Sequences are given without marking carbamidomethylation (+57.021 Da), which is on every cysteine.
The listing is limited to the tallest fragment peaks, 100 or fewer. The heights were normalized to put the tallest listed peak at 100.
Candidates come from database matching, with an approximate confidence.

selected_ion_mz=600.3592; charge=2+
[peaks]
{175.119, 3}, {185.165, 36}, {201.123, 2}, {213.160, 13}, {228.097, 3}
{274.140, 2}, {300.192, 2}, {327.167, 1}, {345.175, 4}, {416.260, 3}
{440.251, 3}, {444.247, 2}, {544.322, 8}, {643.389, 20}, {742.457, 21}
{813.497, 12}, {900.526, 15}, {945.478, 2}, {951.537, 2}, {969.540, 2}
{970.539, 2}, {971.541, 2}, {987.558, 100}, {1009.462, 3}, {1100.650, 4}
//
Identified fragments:
175.119  y1
185.165  a2
201.123  int(IS)
213.160  b2
300.192  b3
345.175  int(SSAV)
416.260  y3
440.251  b5-H2O
544.322  y4
643.389  y5
742.457  y6
813.497  y7
900.526  y8
969.540  y9-H2O
970.539  y9-NH3
971.541  y9-NH3 13C
987.558  y9
1100.650  y10
Possible identities:
1. VISSAVVQQLR	99%
Formula: C52H94N16O16 | Calculated monoisotopic mass: 1198.7034 Da | Error: +0.4 ppm | Cleavages seen: 9 of 10 | Residues whose order the peaks leave open: Q9-L10

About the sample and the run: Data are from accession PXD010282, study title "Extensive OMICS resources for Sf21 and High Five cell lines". Species in the dataset: Spodoptera frugiperda and Trichoplusia ni. Sample conditions: strain: High Five; material: cells; extract: tryptic peptides, high pH reversed-phase prefractionated; method: MaxQuant Andromeda peak list, HCD FTMS. enzyme=trypsin. Multiply charged fragments may be listed at their singly charged m/z, since the data were charge-deconvoluted.